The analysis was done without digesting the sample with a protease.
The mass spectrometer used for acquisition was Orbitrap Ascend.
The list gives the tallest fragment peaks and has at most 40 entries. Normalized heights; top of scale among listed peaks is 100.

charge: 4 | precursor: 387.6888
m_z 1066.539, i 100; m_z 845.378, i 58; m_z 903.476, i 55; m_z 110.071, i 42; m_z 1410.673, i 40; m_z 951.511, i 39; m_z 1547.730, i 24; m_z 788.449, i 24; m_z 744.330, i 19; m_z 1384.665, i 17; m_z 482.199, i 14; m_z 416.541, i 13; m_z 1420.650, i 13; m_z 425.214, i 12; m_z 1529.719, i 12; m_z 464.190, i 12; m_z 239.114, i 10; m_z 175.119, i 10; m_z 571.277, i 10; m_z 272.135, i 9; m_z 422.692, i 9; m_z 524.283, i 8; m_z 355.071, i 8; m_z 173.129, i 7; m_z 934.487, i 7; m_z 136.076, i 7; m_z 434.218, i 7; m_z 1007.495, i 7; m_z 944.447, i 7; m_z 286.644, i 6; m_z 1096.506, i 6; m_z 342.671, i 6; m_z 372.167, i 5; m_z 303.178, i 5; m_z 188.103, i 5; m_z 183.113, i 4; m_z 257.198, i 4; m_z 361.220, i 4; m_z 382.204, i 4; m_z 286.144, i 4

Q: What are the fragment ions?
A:
  425.214 y3
  524.283 y4
  951.511 y7
  1066.539 y8
  1410.673 y11
  239.114 b2
  482.199 b4
  934.487 y7-NH3
  464.190 b4-H2O
  1547.730 precursor
  272.135 internal DR
  110.071 imm. H
  136.076 imm. Y

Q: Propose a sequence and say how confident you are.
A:
1. HTQDDRRDVSRY (confidence 99%)

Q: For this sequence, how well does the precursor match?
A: The calculated value is m/z 387.6882, and the resulting error is +1.6 ppm.

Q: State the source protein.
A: TATA-binding protein-associated factor 2N (TAF15, Q92804), residues 159 to 170.

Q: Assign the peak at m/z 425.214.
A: The ion y3 accounts for m/z 425.214: the last 3 residues (SRY), charge 1+.